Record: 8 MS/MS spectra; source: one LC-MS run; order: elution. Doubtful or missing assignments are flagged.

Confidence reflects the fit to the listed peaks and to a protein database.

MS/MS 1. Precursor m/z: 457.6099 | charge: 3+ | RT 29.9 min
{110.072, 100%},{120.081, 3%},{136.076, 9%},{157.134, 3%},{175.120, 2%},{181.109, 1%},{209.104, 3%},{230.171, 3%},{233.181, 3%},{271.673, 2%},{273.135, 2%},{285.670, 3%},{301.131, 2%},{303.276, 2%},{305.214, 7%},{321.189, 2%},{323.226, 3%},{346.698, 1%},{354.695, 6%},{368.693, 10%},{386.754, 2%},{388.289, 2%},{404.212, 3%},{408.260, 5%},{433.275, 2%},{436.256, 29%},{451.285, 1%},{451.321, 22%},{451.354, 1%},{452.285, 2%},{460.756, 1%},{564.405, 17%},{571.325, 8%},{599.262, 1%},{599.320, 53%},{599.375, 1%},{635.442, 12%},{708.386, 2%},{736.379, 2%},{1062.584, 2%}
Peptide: (tmtpro)-SNSE(me)ALK(tmtpro), probability 85%
Chemical formula: C47[13C]14H105N11[15N]4O19
Mass error: +1.2 ppm
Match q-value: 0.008
Protein's organism: Homo sapiens
Neutral mass: 1369.808 Da
Ions assigned: 305.214 is whole tag | 433.275 is y5^2 | 451.321 is y1 | 564.405 is y2 | 635.442 is y3 | 708.386 is a4 | 736.379 is b4

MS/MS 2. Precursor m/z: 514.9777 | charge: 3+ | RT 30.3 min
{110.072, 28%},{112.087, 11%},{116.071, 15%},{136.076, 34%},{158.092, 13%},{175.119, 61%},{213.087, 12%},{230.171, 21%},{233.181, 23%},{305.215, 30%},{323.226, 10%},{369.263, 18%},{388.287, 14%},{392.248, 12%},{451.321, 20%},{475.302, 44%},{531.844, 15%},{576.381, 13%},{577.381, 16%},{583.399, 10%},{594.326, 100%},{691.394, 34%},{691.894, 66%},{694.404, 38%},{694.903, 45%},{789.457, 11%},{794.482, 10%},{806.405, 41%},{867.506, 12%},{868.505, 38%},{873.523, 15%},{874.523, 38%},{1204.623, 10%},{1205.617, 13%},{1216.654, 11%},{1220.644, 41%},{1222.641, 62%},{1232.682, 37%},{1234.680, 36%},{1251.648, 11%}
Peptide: (tmtpro)-K(tmtpro)PDIYE(me)R, probability 85%
Chemical formula: C58[13C]14H117N13[15N]4O19
Mass error: +3.2 ppm
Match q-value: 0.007
Protein's organism: Homo sapiens
Neutral mass: 1541.911 Da
Ions assigned: 112.087 is imm. R-NH3 | 136.076 is imm. Y | 158.092 is y1-NH3 | 175.119 is y1 | 305.215 is whole tag | 369.263 is b1^2 | 475.302 is b3^2 | 531.844 is b4^2 | 594.326 is y4 | 806.405 is y6

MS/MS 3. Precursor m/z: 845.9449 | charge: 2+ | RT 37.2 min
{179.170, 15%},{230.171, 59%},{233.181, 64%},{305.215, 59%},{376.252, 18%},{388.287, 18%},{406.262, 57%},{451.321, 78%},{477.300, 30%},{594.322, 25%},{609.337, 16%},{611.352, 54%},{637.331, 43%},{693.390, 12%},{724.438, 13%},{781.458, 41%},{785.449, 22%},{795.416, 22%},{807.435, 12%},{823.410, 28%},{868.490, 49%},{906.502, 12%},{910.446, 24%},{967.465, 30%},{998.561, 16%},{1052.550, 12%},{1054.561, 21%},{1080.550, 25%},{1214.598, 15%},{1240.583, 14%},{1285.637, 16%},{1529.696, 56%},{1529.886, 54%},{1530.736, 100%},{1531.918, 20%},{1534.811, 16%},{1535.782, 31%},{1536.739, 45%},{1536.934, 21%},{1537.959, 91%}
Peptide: (tmtpro)-TAC(cam)WSGLC(cam)K(tmtpro), probability 90%
Chemical formula: C61[13C]14H121N15[15N]4O20S2
Mass error: -4.5 ppm
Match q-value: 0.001
Protein's organism: Homo sapiens
Neutral mass: 1689.875 Da
Ions assigned: 305.215 is whole tag | 406.262 is b1 | 451.321 is y1 | 477.300 is b2 | 594.322 is y2-NH3 | 609.337 is a3 | 611.352 is y2 | 637.331 is b3 | 724.438 is y3 | 781.458 is y4 | 795.416 is a4 | 823.410 is b4 | 868.490 is y5 | 910.446 is b5 | 967.465 is b6 | 1052.550 is a7 | 1054.561 is y6 | 1080.550 is b7 | 1214.598 is y7 | 1240.583 is b8 | 1285.637 is y8

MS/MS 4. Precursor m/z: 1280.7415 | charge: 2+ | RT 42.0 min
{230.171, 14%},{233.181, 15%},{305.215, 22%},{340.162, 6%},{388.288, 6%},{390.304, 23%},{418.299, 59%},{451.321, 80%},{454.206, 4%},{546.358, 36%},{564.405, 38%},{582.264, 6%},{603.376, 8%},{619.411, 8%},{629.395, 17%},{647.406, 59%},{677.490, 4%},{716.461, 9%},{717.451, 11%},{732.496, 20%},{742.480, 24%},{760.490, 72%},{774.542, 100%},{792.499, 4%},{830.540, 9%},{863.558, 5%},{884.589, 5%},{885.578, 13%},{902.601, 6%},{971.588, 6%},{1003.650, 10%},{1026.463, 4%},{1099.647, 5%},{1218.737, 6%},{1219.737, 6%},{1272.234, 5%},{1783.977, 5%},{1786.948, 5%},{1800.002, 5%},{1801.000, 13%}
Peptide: (tmtpro)-IQTLPNQNQSQTQPLLK(tmtpro) isolated at M+1, probability 65%; alternatively (tmtpro)-IQTLPNQNQ(deam)SQTQPLLK(tmtpro), probability 10%; alternatively (tmtpro)-IQTLPNQN(deam)QSQTQPLLK(tmtpro), probability 5%
Protein's organism: Homo sapiens
Neutral mass: 2559.468 Da (M+1 peak)
Ions assigned for the leading candidate: 305.215 is whole tag | 340.162 is int(PNQ) | 390.304 is a1 | 418.299 is b1 | 451.321 is y1 | 454.206 is int(PNQN) | 546.358 is b2 | 564.405 is y2 | 582.264 is int(PNQNQ) | 619.411 is a3 | 629.395 is b3-H2O | 647.406 is b3 | 677.490 is y3 | 732.496 is a4 | 742.480 is b4-H2O | 760.490 is b4 | 774.542 is y4 | 885.578 is y5-NH3 | 902.601 is y5 | 971.588 is b6 | 1003.650 is y6 | 1099.647 is b7 | 1218.737 is y8 | 1219.737 is y8 13C | 1800.002 is y13 | 1801.000 is y13 13C

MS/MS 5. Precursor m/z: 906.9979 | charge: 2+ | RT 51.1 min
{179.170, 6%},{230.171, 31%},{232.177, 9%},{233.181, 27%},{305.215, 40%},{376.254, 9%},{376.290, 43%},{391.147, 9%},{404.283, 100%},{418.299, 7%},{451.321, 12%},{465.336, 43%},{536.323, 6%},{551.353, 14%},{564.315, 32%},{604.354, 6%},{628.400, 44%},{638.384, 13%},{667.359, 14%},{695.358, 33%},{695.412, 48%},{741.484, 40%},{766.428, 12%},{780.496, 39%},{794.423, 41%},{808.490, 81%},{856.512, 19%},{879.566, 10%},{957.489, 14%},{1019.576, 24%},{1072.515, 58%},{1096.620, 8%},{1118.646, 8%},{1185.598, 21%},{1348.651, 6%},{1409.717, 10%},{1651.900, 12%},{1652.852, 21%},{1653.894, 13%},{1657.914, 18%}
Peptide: unknown
Neutral mass: 1811.981 Da

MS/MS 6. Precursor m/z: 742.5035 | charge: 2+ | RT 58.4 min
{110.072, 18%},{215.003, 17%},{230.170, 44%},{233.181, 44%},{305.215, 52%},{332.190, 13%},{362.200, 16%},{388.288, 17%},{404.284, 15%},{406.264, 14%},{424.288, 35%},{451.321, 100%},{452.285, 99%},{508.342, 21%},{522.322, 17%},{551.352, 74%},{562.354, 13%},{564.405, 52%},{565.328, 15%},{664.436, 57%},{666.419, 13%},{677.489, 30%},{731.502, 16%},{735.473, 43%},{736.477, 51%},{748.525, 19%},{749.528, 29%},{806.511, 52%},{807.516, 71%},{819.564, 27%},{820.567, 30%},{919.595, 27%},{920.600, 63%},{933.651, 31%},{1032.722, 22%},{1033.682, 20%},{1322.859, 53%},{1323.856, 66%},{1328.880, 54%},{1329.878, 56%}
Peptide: (tmtpro)-FVLAALLK(tmtpro) isolated at M+1, probability 99%
Chemical formula: C60[13C]14H125N11[15N]4O15
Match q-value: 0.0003
Protein's organism: Homo sapiens
Neutral mass: 1482.992 Da (M+1 peak)
Ions assigned: 305.215 is whole tag | 424.288 is a1 | 451.321 is y1 | 452.285 is b1 | 551.352 is b2 | 564.405 is y2 | 664.436 is b3 | 677.489 is y3 | 731.502 is y4-NH3 | 735.473 is b4 | 736.477 is b4 13C | 748.525 is y4 | 749.528 is y4 13C | 806.511 is b5 | 807.516 is b5 13C | 819.564 is y5 | 820.567 is y5 13C | 919.595 is b6 | 920.600 is b6 13C

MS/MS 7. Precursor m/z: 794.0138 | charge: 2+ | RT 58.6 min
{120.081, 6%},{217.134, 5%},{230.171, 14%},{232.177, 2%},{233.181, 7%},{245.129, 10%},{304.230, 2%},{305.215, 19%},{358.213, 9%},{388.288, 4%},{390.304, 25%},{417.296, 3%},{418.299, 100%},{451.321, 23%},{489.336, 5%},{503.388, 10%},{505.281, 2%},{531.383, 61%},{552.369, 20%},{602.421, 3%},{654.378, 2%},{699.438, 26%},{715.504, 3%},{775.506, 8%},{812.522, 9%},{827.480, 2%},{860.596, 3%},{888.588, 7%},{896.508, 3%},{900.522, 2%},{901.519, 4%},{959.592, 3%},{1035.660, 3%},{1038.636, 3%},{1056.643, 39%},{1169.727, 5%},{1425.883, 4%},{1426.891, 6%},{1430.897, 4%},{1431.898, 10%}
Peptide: (tmtpro)-LIPFIFTK(tmtpro), probability 99%
Chemical formula: C67[13C]14H129N11[15N]4O16
Mass error: +2.4 ppm
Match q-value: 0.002
Protein's organism: Homo sapiens
Neutral mass: 1586.013 Da
Ions assigned: 120.081 is imm. F | 217.134 is int(PF-CO) | 245.129 is int(PF) | 305.215 is whole tag | 358.213 is int(IPF) | 390.304 is a1 | 418.299 is b1 | 451.321 is y1 | 503.388 is a2 | 505.281 is int(PFIF) | 531.383 is b2 | 552.369 is y2 | 699.438 is y3 | 775.506 is b4 | 812.522 is y4 | 860.596 is a5 | 888.588 is b5 | 959.592 is y5 | 1035.660 is b6 | 1038.636 is y6-H2O | 1056.643 is y6 | 1169.727 is y7

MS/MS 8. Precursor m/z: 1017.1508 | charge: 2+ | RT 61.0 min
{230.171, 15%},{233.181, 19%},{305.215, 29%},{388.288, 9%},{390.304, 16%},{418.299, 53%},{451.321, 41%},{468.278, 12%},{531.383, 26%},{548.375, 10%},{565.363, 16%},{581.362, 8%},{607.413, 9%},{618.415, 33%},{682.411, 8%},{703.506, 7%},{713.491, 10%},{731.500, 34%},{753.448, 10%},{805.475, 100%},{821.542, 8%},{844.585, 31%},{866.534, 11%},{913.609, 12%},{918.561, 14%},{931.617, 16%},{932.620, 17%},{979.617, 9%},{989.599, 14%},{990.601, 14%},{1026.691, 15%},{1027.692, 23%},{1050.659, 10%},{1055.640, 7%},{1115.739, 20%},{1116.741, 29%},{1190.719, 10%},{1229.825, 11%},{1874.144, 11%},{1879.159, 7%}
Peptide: (tmtpro)-LLSLISIALPE(me)NK(tmtpro), probability 90%
Chemical formula: C82[13C]14H167N17[15N]4O25
Mass error: +3.8 ppm
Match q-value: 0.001
Protein's organism: Homo sapiens
Neutral mass: 2032.287 Da
Ions assigned: 305.215 is whole tag | 390.304 is a1 | 418.299 is b1 | 451.321 is y1 | 531.383 is b2 | 565.363 is y2 | 618.415 is b3 | 703.506 is a4 | 713.491 is b4-H2O | 731.500 is b4 | 805.475 is y4 | 844.585 is b5 | 913.609 is b6-H2O | 918.561 is y5 | 931.617 is b6 | 932.620 is b6 13C | 989.599 is y6 | 990.601 is y6 13C | 1026.691 is b7-H2O | 1115.739 is b8

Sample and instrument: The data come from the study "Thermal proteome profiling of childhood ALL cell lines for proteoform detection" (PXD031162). The sample was taken from Homo sapiens. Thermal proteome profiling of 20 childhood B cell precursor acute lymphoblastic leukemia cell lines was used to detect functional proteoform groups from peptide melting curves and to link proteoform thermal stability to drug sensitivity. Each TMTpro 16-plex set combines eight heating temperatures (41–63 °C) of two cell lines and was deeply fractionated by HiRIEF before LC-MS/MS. Conditions of this sample: material: cells; health: childhood B cell precursor acute lymphoblastic leukemia; extract: soluble protein after heat treatment; fraction: 56. The enzyme used for digestion was trypsin. Run on Q Exactive HF, fragmented with HCD.